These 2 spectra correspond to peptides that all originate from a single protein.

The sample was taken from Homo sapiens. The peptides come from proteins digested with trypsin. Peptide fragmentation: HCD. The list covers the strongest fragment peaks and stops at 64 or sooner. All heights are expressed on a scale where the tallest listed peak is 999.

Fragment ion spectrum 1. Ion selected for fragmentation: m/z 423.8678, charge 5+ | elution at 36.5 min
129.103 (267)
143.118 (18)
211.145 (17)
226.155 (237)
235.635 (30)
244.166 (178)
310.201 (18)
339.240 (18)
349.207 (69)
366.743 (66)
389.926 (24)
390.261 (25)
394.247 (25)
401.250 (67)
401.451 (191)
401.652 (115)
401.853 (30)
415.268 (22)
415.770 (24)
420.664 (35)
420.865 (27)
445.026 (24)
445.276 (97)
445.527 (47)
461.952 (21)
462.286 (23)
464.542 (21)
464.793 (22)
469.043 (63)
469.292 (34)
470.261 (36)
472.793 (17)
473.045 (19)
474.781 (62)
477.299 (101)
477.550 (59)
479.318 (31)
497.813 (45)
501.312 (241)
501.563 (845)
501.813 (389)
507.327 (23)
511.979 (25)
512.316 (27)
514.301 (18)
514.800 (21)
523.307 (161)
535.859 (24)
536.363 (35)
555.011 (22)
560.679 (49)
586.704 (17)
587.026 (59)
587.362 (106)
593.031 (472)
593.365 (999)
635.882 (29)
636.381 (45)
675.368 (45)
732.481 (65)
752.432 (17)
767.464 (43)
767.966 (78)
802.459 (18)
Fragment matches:
y2	244.166
y4	470.261
y4++	235.635
y7	752.432
y9++	474.781
y10++	523.307
y10+++	349.207
y12++	635.882
y13+++	461.952
y16+++	560.679
y17+++	593.031
y19^5	401.250
b2	211.145
b3	339.240
b7	732.481
b7++	366.743
b10++	535.859
b11+++	389.926
y1-H2O	129.103
y2-H2O	226.155
y10-H2O++	514.301
internal KPPA	394.247
internal PPAKL	507.327
b11+++ iso1	390.261
y13+++ iso1	462.286
y10-H2O++ iso1	514.800
y17+++ iso1	593.365
Leading candidate: LPKPPAKLPKPPVGPKPEPK
Assignment confidence: 99%

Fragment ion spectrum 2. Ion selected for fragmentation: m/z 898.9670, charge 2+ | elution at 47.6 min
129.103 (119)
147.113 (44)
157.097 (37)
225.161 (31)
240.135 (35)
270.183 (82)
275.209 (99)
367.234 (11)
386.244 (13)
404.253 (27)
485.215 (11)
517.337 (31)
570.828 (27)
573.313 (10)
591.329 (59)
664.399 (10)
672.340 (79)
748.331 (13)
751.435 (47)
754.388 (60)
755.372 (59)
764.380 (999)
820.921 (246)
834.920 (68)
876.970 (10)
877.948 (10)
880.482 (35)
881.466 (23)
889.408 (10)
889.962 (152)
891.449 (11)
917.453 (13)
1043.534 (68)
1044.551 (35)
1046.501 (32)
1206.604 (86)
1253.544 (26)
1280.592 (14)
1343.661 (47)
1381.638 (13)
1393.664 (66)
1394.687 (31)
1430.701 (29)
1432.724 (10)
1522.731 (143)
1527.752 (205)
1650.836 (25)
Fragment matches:
y1	147.113
y2	275.209
y3	404.253
y4	517.337
y5	664.399
y6	751.435
y7	880.482
y8	1043.534
y9	1206.604
y10	1343.661
y10++	672.340
y11	1430.701
y12	1527.752
y12++	764.380
y13++	820.921
b2	157.097
b3	270.183
b4	367.234
b6	591.329
b7	754.388
b8	917.453
b9	1046.501
b11	1280.592
b12	1393.664
b13	1522.731
b14	1650.836
y3-H2O	386.244
y12-H2O++	755.372
b6-H2O	573.313
a2	129.103
precursor-H2O++	889.962
internal PSHY	485.215
Leading candidate: GVLPSHYYESFLEKK
Assignment confidence: 99%

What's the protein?
Signal-transducing adaptor protein 2 (STAP2, Q9UGK3).

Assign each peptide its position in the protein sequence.
GVLPSHYYESFLEKK (15-29), LPKPPAKLPKPPVGPKPEPK (341-360).

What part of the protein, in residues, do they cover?
35 of 403 residues, which is 9%.